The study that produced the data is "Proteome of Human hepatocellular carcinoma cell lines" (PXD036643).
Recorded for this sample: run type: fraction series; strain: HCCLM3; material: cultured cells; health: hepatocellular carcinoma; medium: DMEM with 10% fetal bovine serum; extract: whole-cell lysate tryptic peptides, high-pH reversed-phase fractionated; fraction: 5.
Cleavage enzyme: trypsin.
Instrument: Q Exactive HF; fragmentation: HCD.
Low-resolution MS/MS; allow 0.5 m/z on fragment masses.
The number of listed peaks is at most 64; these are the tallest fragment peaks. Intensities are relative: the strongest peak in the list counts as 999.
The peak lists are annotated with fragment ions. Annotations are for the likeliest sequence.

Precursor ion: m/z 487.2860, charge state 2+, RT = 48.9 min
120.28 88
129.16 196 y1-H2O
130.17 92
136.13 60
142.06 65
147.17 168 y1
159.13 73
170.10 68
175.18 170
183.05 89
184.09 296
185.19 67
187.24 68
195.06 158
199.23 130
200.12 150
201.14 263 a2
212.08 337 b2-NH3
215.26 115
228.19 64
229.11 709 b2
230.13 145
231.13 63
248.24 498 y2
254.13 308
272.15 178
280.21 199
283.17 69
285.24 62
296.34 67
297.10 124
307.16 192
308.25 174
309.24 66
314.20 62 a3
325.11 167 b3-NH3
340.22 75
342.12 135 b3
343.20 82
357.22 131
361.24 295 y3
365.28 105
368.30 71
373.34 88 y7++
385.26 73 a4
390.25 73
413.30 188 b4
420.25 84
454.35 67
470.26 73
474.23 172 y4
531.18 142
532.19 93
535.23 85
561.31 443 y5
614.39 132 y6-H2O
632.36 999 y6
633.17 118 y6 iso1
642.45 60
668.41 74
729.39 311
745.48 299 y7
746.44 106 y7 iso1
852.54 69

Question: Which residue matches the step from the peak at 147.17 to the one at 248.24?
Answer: The distance between the peaks is 101.07, which fits the residue mass of threonine (T), 101.05.

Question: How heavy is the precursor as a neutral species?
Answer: 972.557 Da, calculated as (m/z − 1.00728) × 2.

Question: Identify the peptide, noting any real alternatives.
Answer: NNIASLLTK
Confidence in the match: near certain

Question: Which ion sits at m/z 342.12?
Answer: For m/z 342.12, the assignment is b3: the first 3 residues (NNI), charge 1+.

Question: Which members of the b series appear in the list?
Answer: b2, b3 and b4.

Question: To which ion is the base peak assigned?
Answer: m/z: 632.36 | Ion: y6 | Description: the last 6 residues (ASLLTK), charge 1+